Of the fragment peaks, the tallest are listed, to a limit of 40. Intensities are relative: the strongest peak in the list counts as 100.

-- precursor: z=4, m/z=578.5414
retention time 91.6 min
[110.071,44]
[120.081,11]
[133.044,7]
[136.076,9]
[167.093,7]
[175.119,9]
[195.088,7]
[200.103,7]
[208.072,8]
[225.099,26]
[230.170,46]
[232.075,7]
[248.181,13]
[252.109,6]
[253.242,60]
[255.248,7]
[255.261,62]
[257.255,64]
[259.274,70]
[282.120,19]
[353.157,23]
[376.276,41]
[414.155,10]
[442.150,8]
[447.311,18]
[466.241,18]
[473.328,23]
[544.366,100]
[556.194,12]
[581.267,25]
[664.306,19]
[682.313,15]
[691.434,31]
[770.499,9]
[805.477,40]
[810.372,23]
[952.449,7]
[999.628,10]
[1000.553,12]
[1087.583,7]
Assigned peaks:
y1+ +K[TMT6plex] 376.276
y2+ +A 447.311
y3+ +P 544.366
y4+ +F 691.434
y5+ +N 805.477
b2+ +SH 225.099
b3+ +G 282.120
b4+ +A 353.157
b5+ +L 466.241
b6+ +D 581.267
b7+ +T 682.313
b9+ +AG 810.372
b11+ +AA 952.449
b7-H2O+ 664.306
internal HG-CO 167.093
internal HG 195.088
internal AGA 200.103
internal HN 252.109
internal C[Carbamidomethyl]SGH 442.150
immonium H 110.071
immonium F 120.081
immonium C(cam) 133.044
whole tag 230.170
First choice: SHGALDTAGAAIC[Carbamidomethyl]SGHNFPAK[TMT6plex]
Certainty: 99%
Next best: none in contention
Molecular formula: C96[13C]4H156N29[15N]O31S
Calculated mass: 2310.1378 Da
Error: -0.6 ppm
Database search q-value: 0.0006
Source protein: Histone H2A (MGAL_10B002524, A0A8B6DIA6)
Protein positions: 249-269
Organism: Mytilus galloprovincialis
Neutral mass: 2310.136 Da

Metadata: Sampled organism(s): Mytilus galloprovincialis. Conditions of this sample: run type: fraction series; material: gills; mixed conditions: control, solvent control (acetone) and TDCPP 10 µg/L at 7 and 28 days; extract: high pH reversed-phase peptide fraction; fraction: fraction 6. The peptides come from proteins digested with trypsin. Data acquired on LTQ Orbitrap Elite.